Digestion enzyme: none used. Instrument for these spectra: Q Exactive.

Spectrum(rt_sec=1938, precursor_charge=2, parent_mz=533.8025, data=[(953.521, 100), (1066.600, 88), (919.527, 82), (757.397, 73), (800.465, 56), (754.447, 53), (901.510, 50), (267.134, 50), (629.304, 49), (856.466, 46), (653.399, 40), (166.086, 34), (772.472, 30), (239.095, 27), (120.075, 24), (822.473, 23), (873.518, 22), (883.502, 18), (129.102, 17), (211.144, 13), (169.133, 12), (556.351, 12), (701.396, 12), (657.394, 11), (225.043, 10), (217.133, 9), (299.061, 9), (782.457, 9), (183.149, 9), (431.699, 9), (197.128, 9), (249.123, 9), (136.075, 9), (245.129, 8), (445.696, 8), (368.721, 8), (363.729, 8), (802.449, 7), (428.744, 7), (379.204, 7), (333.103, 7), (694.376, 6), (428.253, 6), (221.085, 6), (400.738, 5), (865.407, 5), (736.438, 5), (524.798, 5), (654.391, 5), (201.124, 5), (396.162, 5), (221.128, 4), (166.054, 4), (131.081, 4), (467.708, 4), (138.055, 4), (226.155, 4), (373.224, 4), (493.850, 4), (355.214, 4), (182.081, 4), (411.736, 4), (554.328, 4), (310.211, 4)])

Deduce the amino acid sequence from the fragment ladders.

The precursor ion (m/z 533.8025, charge 2+) has a neutral mass of 1065.590 Da.

y series, reading in from the C-terminus, initial value water plus a proton (19.018):
y1 166.086: +147.068 = F
y2 267.134: +101.048 = T
y ion 694.376: +427.242 = residues not identified by this step
y ion 822.473: +128.097 = K
y ion 919.527: +97.054 = P
Difference between MH+ and the last y ion: 147.07 = F

Stepping through the b ions from the N-terminus, beginning from a proton (1.007):
b2 245.129: +244.122 = tentatively F + P, or L/I + M, order unknown
b3 373.224: +128.095 = K
b ion 701.396: +328.172 = residues not identified by this step
b ion 800.465: +99.069 = V
b ion 901.510: +101.045 = T
From the last b ion up to MH+ less water: 147.08 = F

Combined: FPK<328.172>VTF. These steps give only the mass of each gap.

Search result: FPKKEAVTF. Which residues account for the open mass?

328.172: KEA, 328.175 by calculation
Total: 1065.586 Da calculated, 1065.590 Da from the precursor.

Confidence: high
Annotation:
- 166.086: y1 +F
- 267.134: y2 +T
- 694.376: y6
- 822.473: y7 +K
- 411.736: y7(2+)
- 919.527: y8 +P
- 245.129: b2 +FP
- 373.224: b3 +K
- 701.396: b6 +KEA
- 800.465: b7 +V
- 400.738: b7(2+)
- 901.510: b8 +T
- 249.123: y2-H2O
- 355.214: b3-H2O
- 782.457: b7-H2O
- 883.502: b8-H2O
- 217.133: a2
- 772.472: a7
- 873.518: a8
- 524.798: precursor-H2O(2+)
- 1066.600: precursor
- 428.253: internal-KEAV
- 554.328: internal-PKKEA
- 653.399: internal-PKKEAV